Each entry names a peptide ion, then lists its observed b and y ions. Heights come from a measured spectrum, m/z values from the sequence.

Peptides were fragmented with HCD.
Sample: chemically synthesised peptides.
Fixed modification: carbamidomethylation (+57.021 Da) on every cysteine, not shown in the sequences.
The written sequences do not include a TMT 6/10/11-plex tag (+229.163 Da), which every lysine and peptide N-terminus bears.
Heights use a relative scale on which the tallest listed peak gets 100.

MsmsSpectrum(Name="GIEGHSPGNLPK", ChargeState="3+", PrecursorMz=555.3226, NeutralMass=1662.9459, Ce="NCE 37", MZ=[237.168, 287.192, 362.203, 376.276, 400.276, 405.719, 427.768, 454.245, 473.328, 482.756, 529.318, 539.778, 586.340, 596.320, 700.456, 723.399, 757.477, 810.431, 854.530], abundance=[5, 3, 21, 14, 5, 19, 5, 3, 100, 4, 12, 9, 28, 2, 3, 13, 7, 12, 9], assignment=["y2++", "b1", "b5++", "y1", "b2", "b6++", "y6++", "b7++", "y2", "b8++", "b3", "b9++", "b4", "b10++", "y4", "b5", "y5", "b6", "y6"])

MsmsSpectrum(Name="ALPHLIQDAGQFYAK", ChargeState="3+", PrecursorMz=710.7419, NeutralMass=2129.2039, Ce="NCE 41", MZ=[301.207, 324.705, 376.276, 381.247, 414.291, 437.789, 447.313, 501.819, 511.344, 559.332, 594.851, 610.376, 623.361, 648.403, 757.445, 761.487, 874.571, 885.503, 942.525, 1013.562, 1128.589, 1256.647], abundance=[15, 100, 24, 30, 85, 6, 28, 4, 28, 12, 2, 23, 2, 34, 14, 8, 3, 2, 6, 3, 3, 1], assignment=["b1", "b4++", "y1", "b5++", "b2", "b6++", "y2", "b7++", "b3", "b8++", "b9++", "y3", "b10++", "b4", "y4", "b5", "b6", "y5", "y6", "y7", "y8", "y9"])

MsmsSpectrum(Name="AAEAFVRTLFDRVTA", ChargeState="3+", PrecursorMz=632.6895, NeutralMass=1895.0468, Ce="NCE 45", MZ=[191.103, 290.171, 301.207, 372.244, 446.272, 487.785, 501.287, 538.309, 561.299, 572.324, 589.338, 594.851, 662.872, 668.385, 698.391, 708.367, 719.393, 725.898, 762.912, 798.431, 818.461, 821.452, 853.483, 922.499], abundance=[21, 1, 27, 28, 44, 12, 83, 9, 7, 100, 4, 11, 4, 7, 6, 15, 43, 46, 3, 3, 10, 12, 2, 14], assignment=["y2", "y3", "b1", "b2", "y4", "b7++", "b3", "b8++", "y5", "b4", "y10++", "b9++", "y11++", "b10++", "y12++", "y6", "b5", "b11++", "y13++", "y14++", "b6", "y7", "b13++", "y8"])